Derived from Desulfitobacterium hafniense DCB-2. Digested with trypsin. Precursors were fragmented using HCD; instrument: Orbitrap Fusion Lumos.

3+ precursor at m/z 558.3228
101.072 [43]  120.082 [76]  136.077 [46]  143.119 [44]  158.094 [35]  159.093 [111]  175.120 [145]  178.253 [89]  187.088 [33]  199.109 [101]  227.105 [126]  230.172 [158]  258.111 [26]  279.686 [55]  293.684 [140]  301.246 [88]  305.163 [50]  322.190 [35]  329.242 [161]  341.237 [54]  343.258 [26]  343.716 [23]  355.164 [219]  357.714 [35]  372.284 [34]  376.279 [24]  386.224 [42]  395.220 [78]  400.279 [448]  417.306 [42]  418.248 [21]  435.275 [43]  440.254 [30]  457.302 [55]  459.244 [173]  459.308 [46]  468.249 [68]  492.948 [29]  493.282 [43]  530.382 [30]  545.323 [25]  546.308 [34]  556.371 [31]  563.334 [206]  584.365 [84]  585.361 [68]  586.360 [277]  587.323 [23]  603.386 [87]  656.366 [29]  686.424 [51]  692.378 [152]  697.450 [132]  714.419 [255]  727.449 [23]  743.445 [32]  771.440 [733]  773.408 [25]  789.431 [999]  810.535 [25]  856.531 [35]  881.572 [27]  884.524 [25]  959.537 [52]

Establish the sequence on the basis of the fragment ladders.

Neutral mass 1671.947 Da (precursor m/z 558.3228, 3+).

y ions: C-terminus first, starting mass water plus a proton (19.018):
y1 175.120: +156.102 = R
y2 322.190: +147.070 = F
y3 435.275: +113.085 = L/I
y4 563.334: +128.059 = Q
y5 692.378: +129.044 = E
y6 789.431: +97.053 = P
y8 959.537: +170.106 = tentatively A + V, or G + L/I, order unknown
Last y ion to MH+: 713.42 = a gap (residues unknown)

The b ladder begins at 1.007 (a proton) and is read from the N-terminus:
b1 329.242: +328.235 = V with the terminal +229.16
b2 400.279: +71.037 = A
b3 586.360: +186.081 = W
b4 714.419: +128.059 = Q
b5 771.440: +57.021 = G
b6 884.524: +113.084 = L/I

The match is the peptide (tmt)-VAWQGIPEQLFR. Its calculated mass is 1671.930 Da. Note that the steps do not separate L from I.

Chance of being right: 0.99
Annotated peaks: [(789.43, "y6"), (771.44, "b5"), (400.28, "b2"), (586.36, "b3"), (714.42, "b4"), (355.16, "internal-PEQ"), (563.33, "y4"), (329.24, "b1"), (230.17, "cleaved tag"), (692.38, "y5"), (175.12, "y1"), (227.11, "internal-PE"), (159.09, "immonium W"), (199.11, "internal-PE-CO"), (301.25, "a1"), (395.22, "y6 2+"), (120.08, "immonium F"), (468.25, "internal-IPEQ"), (959.54, "y8"), (686.42, "a4"), (305.16, "y2-NH3"), (101.07, "immonium Q"), (435.28, "y3"), (158.09, "y1-NH3"), (856.53, "a6"), (322.19, "y2"), (546.31, "y4-NH3"), (372.28, "a2"), (743.45, "a5"), (258.11, "internal-EQ"), (545.32, "y4-H2O"), (884.52, "b6"), (418.25, "y3-NH3")]